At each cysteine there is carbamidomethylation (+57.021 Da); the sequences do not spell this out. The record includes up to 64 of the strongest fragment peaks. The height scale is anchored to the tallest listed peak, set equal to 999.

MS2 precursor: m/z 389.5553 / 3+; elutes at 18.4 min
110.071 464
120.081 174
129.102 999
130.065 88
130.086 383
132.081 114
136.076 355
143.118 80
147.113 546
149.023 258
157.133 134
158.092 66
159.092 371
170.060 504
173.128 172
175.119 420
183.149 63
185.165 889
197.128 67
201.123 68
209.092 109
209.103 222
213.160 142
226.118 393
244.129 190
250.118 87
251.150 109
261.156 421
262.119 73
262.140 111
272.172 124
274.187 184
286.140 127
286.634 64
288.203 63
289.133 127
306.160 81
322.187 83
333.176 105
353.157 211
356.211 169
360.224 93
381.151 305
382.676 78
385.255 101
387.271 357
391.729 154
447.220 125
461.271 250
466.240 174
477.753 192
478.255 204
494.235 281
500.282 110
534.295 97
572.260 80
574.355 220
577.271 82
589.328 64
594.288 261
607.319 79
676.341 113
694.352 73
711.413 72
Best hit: VLGDAHITVNK (0.99)
Modified residues: none
Molecular formula: C51H87N15O16
Calculated mass: 1165.6455 Da
Intensity explained: 46%
Bond coverage: 9 of 10
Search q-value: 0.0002
Measured neutral mass: 1165.644 Da
Order not fixed by the main ion series: G3-D4
Peak assignments:
110.071 464 imm. H
120.081 174 unassigned
129.102 999 y1-H2O+
130.065 88 unassigned
130.086 383 y1-NH3+
132.081 114 unassigned
136.076 355 unassigned
143.118 80 unassigned
147.113 546 y1+
149.023 258 unassigned
157.133 134 unassigned
158.092 66 unassigned
159.092 371 unassigned
170.060 504 unassigned
173.128 172 unassigned
175.119 420 unassigned
183.149 63 unassigned
185.165 889 a2+
197.128 67 unassigned
201.123 68 unassigned
209.092 109 unassigned
209.103 222 unassigned
213.160 142 b2+
226.118 393 unassigned
244.129 190 y2-NH3+
250.118 87 unassigned
251.150 109 unassigned
261.156 421 y2+
262.119 73 unassigned
262.140 111 unassigned
272.172 124 unassigned
274.187 184 unassigned
286.140 127 internal-LGD
286.634 64 unassigned
288.203 63 unassigned
289.133 127 unassigned
306.160 81 unassigned
322.187 83 internal-AHI
333.176 105 unassigned
353.157 211 unassigned
356.211 169 y6++
360.224 93 y3+
381.151 305 internal-GDAH
382.676 78 unassigned
385.255 101 unassigned
387.271 357 unassigned
391.729 154 y7++
447.220 125 unassigned
461.271 250 y4+
466.240 174 unassigned
477.753 192 y9++
478.255 204 y9++ iso1
494.235 281 unassigned
500.282 110 unassigned
534.295 97 y10++
572.260 80 unassigned
574.355 220 y5+
577.271 82 unassigned
589.328 64 unassigned
594.288 261 unassigned
607.319 79 unassigned
676.341 113 unassigned
694.352 73 unassigned
711.413 72 y6+

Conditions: Proteolytic enzyme: trypsin. Acquisition details: instrument Orbitrap Fusion, fragmentation HCD.